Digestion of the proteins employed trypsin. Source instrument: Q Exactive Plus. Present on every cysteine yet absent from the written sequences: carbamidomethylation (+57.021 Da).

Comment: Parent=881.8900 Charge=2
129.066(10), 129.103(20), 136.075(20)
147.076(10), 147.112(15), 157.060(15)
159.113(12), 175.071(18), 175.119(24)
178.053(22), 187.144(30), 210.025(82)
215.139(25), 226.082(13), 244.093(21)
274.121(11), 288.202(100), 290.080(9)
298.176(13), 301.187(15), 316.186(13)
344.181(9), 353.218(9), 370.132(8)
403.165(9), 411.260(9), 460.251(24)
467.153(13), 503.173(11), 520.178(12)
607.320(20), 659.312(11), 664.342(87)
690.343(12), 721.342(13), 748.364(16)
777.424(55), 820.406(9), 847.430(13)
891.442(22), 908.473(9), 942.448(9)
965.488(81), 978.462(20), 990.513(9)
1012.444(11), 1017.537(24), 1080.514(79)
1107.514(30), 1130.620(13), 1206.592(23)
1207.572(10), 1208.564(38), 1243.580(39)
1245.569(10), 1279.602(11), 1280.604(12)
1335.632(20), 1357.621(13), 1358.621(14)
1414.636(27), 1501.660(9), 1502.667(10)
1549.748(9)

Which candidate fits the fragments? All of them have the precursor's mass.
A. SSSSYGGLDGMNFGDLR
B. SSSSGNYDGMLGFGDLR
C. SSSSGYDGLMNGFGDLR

B (SSSSGNYDGMLGFGDLR). The b and y ions that match come to 7 for A, 14 for B and 9 for C.

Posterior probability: 99%
Matched peaks: Imm-Y (136.08), a2 (147.08), b2-H2O (157.06), b2 (175.07), y1 (175.12), b3-H2O (244.09), y2 (288.20), y4 (460.25), b6-NH3 (503.17), y5 (607.32), y6 (664.34), y7 (777.42), y8-NH3 (891.44), y8 (908.47), y9 (965.49), y10 (1080.51), y11 (1243.58), y12 (1357.62), y12 13C (1358.62), y13 (1414.64), y14 (1501.66), y14 13C (1502.67)